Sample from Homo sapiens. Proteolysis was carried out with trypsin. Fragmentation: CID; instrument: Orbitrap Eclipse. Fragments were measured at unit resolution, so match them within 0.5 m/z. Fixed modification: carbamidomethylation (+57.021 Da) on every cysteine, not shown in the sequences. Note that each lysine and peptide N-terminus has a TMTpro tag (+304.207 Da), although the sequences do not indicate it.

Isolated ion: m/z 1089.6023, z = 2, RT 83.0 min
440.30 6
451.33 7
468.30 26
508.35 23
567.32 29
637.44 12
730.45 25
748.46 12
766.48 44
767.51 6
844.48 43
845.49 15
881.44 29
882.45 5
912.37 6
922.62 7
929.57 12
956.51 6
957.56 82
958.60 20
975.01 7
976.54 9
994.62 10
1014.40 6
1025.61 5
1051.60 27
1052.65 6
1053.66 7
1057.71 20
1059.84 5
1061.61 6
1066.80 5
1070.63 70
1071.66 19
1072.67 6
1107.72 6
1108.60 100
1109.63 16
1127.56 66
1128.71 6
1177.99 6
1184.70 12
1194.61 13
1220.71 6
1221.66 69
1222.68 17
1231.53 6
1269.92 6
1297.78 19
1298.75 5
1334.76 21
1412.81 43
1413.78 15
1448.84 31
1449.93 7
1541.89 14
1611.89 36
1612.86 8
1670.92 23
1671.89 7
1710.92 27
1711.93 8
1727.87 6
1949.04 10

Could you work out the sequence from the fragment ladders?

The neutral mass calculated from the precursor m/z 1089.6023 and charge 2+ is 2177.190 Da.

y series | from C-terminus | start H2O + H+ (19.018):
y1 451.33: +432.31 = K(+304.21)
y2 508.35: +57.02 = G
y3 637.44: +129.09 = E
y4 766.48: +129.04 = E
y5 881.44: +114.96 = D
y6 994.62: +113.18 = L/I
y7 1051.60: +56.98 = G
y8 1108.60: +57.00 = G
y9 1221.66: +113.06 = L/I
y10 1334.76: +113.10 = L/I
y11 1448.84: +114.08 = N
y12 1611.89: +163.05 = Y
y13 1710.92: +99.03 = V
End of the y ladder to MH+: 467.28 = Y with the terminal +304.21

b series from the N-terminal end, starting value H+ (1.007):
b1 468.30: +467.29 = Y with the terminal +304.21
b2 567.32: +99.02 = V
b3 730.45: +163.13 = Y
b4 844.48: +114.03 = N
b5 957.56: +113.08 = L/I
b6 1070.63: +113.07 = L/I
b7 1127.56: +56.93 = G
b8 1184.70: +57.14 = G
b9 1297.78: +113.08 = L/I
b10 1412.81: +115.03 = D
b11 1541.89: +129.08 = E
b12 1670.92: +129.03 = E
b13 1727.87: +56.95 = G
MH+ - H2O - last b ion: 432.32 = K(+304.21)

YVYNIIGGLDEEGK, calculated mass 2177.187 Da, is the peptide that was matched. The steps do not tell L from I, so the letters chosen there are not shown by the ladders.

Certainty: 0.99
Fragment assignments:
* 1108.60 = y8
* 957.56 = b5
* 1070.63 = b6
* 1221.66 = y9
* 1127.56 = b7
* 766.48 = y4
* 1412.81 = b10
* 844.48 = b4
* 1611.89 = y12
* 1448.84 = y11
* 567.32 = b2
* 881.44 = y5
* 1710.92 = y13
* 1051.60 = y7
* 468.30 = b1
* 730.45 = b3
* 1670.92 = b12
* 508.35 = y2
* 1334.76 = y10
* 958.60 = b5 M+1
* 1297.78 = b9
* 1071.66 = b6 M+1
* 1222.68 = y9 M+1
* 1413.78 = b10 M+1
* 845.49 = b4 M+1
* 1541.89 = b11
* 929.57 = a5
* 637.44 = y3
* 1184.70 = b8
* 748.46 = y4-H2O
* 994.62 = y6
* 976.54 = y6-H2O
* 1612.86 = y12 M+1
* 1711.93 = y13 M+1
* 451.33 = y1
* 1449.93 = y11 M+1
* 1671.89 = b12 M+1
* 1053.66 = b6-NH3
* 440.30 = a1
* 1727.87 = b13
* 767.51 = y4 M+1
* 1128.71 = b7 M+1
* 1298.75 = b9 M+1
* 882.45 = y5 M+1